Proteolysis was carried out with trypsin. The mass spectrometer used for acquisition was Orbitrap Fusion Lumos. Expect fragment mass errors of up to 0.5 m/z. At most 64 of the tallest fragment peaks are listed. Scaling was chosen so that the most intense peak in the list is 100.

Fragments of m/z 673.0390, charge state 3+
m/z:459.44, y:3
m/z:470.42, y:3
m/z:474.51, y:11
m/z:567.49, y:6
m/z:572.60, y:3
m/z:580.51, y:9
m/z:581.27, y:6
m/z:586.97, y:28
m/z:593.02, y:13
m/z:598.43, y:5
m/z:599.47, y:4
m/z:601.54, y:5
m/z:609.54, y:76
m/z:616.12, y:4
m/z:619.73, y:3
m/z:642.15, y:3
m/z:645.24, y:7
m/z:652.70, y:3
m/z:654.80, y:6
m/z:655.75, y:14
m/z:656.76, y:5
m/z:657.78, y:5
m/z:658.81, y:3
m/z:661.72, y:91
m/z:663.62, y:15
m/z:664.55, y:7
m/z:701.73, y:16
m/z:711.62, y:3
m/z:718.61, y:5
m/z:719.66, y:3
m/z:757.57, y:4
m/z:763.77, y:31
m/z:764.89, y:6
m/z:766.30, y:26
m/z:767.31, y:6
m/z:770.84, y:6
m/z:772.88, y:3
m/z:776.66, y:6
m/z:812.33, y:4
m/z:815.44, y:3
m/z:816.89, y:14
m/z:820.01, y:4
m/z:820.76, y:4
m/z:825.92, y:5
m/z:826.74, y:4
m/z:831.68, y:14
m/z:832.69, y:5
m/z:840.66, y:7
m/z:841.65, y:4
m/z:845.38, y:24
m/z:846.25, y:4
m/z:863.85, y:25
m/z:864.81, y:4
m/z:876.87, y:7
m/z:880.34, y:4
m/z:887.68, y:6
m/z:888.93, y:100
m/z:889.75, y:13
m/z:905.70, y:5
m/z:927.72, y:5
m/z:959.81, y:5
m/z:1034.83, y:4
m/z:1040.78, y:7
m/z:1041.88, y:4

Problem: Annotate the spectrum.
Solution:
888.93 y16^2
763.77 b14-18^2 or b14-17^2
766.30 y13^2
845.38 y15^2
701.73 y12^2
831.68 y7
816.89 y14^2
593.02 y16^3
474.51 y4
580.51 y10^2
832.69 y7 13C

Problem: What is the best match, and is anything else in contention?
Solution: QISGTELESLKLEDIITK, 99%

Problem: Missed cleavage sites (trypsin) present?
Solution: 1 found, after K11.

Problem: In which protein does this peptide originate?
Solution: Superoxide dismutase (SELMODRAFT_115358, D8SF57), residues 47 to 64 (other genes whose proteins hold it: 1).